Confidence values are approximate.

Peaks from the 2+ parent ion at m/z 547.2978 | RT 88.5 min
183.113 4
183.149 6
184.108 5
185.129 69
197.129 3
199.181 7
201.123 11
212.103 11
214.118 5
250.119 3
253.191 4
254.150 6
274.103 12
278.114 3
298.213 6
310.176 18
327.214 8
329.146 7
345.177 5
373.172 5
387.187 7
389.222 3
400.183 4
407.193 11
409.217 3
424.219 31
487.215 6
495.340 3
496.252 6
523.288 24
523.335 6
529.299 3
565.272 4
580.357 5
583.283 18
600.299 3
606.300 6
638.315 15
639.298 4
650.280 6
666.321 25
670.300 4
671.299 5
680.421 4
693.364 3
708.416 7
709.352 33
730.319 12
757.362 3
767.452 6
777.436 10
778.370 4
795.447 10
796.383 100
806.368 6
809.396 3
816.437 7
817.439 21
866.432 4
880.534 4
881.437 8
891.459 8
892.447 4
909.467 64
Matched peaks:
  796.383 y7
  185.129 b2
  909.467 y8
  709.352 y6
  424.219 y3
  523.288 y4
  310.176 y2
  638.315 y5
  274.103 internal SAD
  201.123 internal LS
  407.193 y3-17
  891.459 y8-18
  387.187 internal LSAD
  329.146 internal DVN
  298.213 b3
  214.118 internal VN
  373.172 internal SADV
  183.113 internal LS-18
  778.370 y7-18
  892.447 y8-17
  400.183 internal ADVN
  250.119 internal NY-28
  278.114 internal NY
Best candidate: ALLSADVNYK, confident, 99%
Modified residues: none | Elemental formula: C49H80N12O16 | Monoisotopic mass: 1092.5815 Da | Error: -0.4 ppm | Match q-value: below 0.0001 | Species: Chlorobaculum tepidum | Neutral mass: 1092.581 Da | Order not shown by the fragments: A1-L2, Y9-K10
Looks chimeric with: GLRPVGQSIM(ox)SSSFR, charge 3, m/z 546.62; its peaks: b3 327.214, y3 409.217, y4 496.252, b5 523.335, b6 580.357, y5 583.283, b7 708.416, y6 730.319, b8 795.447

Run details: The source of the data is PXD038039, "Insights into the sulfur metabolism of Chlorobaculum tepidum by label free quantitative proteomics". The sample material stems from Chlorobaculum tepidum TLS. The protein sample was treated with trypsin for digestion. Ion dissociation was performed by HCD.